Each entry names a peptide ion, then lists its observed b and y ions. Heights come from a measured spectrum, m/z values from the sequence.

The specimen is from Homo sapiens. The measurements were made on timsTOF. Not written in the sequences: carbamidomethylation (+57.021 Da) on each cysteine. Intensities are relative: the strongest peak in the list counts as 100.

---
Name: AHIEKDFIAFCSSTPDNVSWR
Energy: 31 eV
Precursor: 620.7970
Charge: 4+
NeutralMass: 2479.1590
mz: [322.187, 421.214, 437.214, 448.230, 451.230, 477.756, 513.274, 547.299, 586.809, 661.342, 666.824, 694.352, 776.369, 841.420, 873.421, 954.504, 967.441, 974.469]
intensity: [100.0, 36.5, 72.9, 76.3, 37.3, 71.2, 37.3, 58.5, 83.9, 55.1, 63.6, 58.5, 26.3, 61.9, 45.8, 45.8, 59.3, 24.6]
label: ["b3", "b7++", "y7++", "y3", "b4", "b8++", "b9++", "y4", "b10++", "y5", "b11++", "b6", "y6", "b7", "y7", "b8", "b17++", "y8"]

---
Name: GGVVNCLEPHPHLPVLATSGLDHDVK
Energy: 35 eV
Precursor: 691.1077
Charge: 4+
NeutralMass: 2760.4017
mz: [246.181, 313.187, 361.208, 486.243, 498.267, 578.304, 587.261, 613.294, 676.364, 705.851, 726.378, 783.400, 801.436, 829.387, 849.962, 870.432, 895.972, 926.440, 946.496, 967.018, 971.479, 1042.516, 1155.600, 1160.552, 1254.669, 1351.722]
intensity: [54.1, 44.7, 63.5, 52.8, 49.0, 36.5, 68.6, 30.8, 61.6, 65.4, 63.5, 100.0, 22.0, 43.4, 92.4, 50.9, 77.3, 35.2, 26.4, 29.6, 22.0, 32.7, 59.1, 36.5, 39.0, 35.2]
label: ["y2", "b4", "y3", "y9++", "y4", "y11++", "b6", "y5", "y13++", "b13++", "y6", "y7", "y15++", "b8", "y16++", "y8", "b17++", "b9", "b18++", "y18++", "y9", "y10", "y11", "b11", "y12", "y13"]

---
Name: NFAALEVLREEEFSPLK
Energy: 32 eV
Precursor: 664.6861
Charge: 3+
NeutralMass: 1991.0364
mz: [262.119, 333.156, 357.250, 404.193, 444.282, 517.277, 567.793, 591.350, 646.320, 673.869, 720.393, 738.391, 745.388, 794.933, 830.451, 865.970, 939.504, 978.478, 1014.573]
intensity: [51.3, 35.9, 56.1, 25.2, 20.8, 23.5, 40.9, 38.6, 26.5, 40.9, 18.5, 50.0, 10.7, 36.9, 100.0, 96.3, 31.5, 14.1, 21.5]
label: ["b2", "b3", "y3", "b4", "y4", "b5", "y9++", "y5", "b6", "y11++", "y6", "y12++", "b7", "y13++", "y14++", "y15++", "y16++", "y8", "b9"]

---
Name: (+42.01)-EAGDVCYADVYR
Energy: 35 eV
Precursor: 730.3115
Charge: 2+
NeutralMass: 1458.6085
mz: [243.098, 300.119, 338.182, 415.146, 437.251, 514.214, 552.278, 623.315, 674.245, 786.378, 837.308, 908.345, 946.409, 1045.477, 1160.504, 1217.526, 1288.563]
intensity: [45.8, 43.2, 41.0, 32.3, 22.3, 46.7, 49.3, 55.0, 25.3, 77.7, 28.4, 14.4, 100.0, 22.7, 14.8, 51.5, 20.1]
label: ["b2", "b3", "y2", "b4", "y3", "b5", "y4", "y5", "b6", "y6", "b7", "b8", "y7", "y8", "y9", "y10", "y11"]

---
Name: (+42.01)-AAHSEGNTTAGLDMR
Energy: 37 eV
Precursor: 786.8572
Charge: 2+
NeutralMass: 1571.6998
mz: [306.159, 322.151, 409.183, 534.270, 538.226, 591.292, 595.247, 662.329, 709.290, 763.377, 810.338, 864.424, 911.385, 1035.489, 1152.528, 1164.531, 1251.563, 1267.555, 1388.622, 1398.595]
intensity: [69.9, 21.9, 53.7, 48.0, 43.1, 82.9, 64.2, 26.8, 100.0, 54.5, 57.7, 74.8, 39.0, 31.7, 41.5, 40.6, 76.4, 63.4, 35.8, 28.5]
label: ["y2", "b3", "b4", "y4", "b5", "y5", "b6", "y6", "b7", "y7", "b8", "y8", "b9", "y10", "b12", "y11", "y12", "b13", "y13", "b14"]

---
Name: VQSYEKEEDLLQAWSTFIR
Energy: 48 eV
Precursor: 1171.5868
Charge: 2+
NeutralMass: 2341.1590
mz: [288.203, 607.272, 623.351, 735.367, 809.430, 880.468, 1008.526, 1234.694]
intensity: [70.0, 62.0, 75.0, 93.0, 73.0, 100.0, 46.0, 87.0]
label: ["y2", "b5", "y5", "b6", "y6", "y7", "y8", "y10"]

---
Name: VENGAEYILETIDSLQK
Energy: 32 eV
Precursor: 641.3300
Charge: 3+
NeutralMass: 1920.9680
mz: [471.220, 475.287, 590.314, 600.262, 703.398, 763.326, 804.446, 876.410, 933.489, 989.494, 1046.573]
intensity: [58.0, 63.9, 29.6, 58.0, 33.7, 100.0, 34.9, 68.1, 63.3, 15.4, 61.5]
label: ["b5", "y4", "y5", "b6", "y6", "b7", "y7", "b8", "y8", "b9", "y9"]

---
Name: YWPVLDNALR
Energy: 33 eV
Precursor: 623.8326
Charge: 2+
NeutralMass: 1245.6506
mz: [350.150, 359.240, 447.203, 473.283, 588.310, 659.355, 701.394, 800.462, 897.515]
intensity: [16.8, 18.2, 5.1, 26.4, 16.2, 5.2, 42.1, 26.7, 100.0]
label: ["b2", "y3", "b3", "y4", "y5", "b5", "y6", "y7", "y8"]

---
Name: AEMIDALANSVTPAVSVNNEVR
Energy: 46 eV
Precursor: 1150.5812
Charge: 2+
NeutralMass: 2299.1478
mz: [274.187, 560.238, 631.276, 631.316, 744.360, 815.397, 817.416, 916.485, 929.440, 1016.472, 1084.575, 1115.540, 1185.622, 1216.588, 1284.691, 1371.723, 1483.746, 1485.766, 1556.803]
intensity: [90.1, 58.3, 73.6, 76.9, 89.0, 47.2, 63.7, 83.5, 64.8, 60.4, 69.2, 100.0, 25.3, 82.4, 57.1, 40.6, 49.4, 94.5, 38.5]
label: ["y2", "b5", "b6", "y5", "b7", "b8", "y7", "y8", "b9", "b10", "y10", "b11", "y11", "b12", "y12", "y13", "b15", "y14", "y15"]

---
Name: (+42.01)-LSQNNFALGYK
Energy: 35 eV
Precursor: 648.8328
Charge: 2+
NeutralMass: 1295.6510
mz: [243.134, 367.198, 480.282, 551.319, 599.278, 698.387, 746.347, 812.430, 926.473, 930.468, 1054.532, 1141.564]
intensity: [50.0, 100.0, 51.7, 76.1, 44.9, 51.7, 16.5, 73.9, 59.7, 52.3, 51.1, 43.8]
label: ["b2", "y3", "y4", "y5", "b5", "y6", "b6", "y7", "y8", "b8", "y9", "y10"]

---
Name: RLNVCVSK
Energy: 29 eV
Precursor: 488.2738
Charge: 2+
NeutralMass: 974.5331
mz: [234.145, 333.213, 384.235, 483.304, 493.244, 592.312, 643.334, 706.355, 742.403, 819.439, 829.435]
intensity: [53.0, 54.1, 44.4, 60.4, 18.2, 18.5, 58.9, 37.8, 100.0, 53.0, 55.2]
label: ["y2", "y3", "b3", "b4", "y4", "y5", "b5", "y6", "b6", "y7", "b7"]

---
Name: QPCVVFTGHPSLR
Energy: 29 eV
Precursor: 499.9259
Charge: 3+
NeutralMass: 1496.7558
mz: [288.203, 333.688, 375.235, 384.212, 457.746, 472.288, 485.218, 507.280, 609.347, 636.830, 666.368, 685.356, 767.416, 914.484, 1013.553]
intensity: [50.6, 46.2, 36.4, 65.6, 46.2, 100.0, 22.9, 32.8, 15.8, 39.5, 83.8, 27.7, 40.3, 30.0, 17.8]
label: ["y2", "y6++", "y3", "y7++", "y8++", "y4", "b4", "y9++", "y5", "y11++", "y6", "y12++", "y7", "y8", "y9"]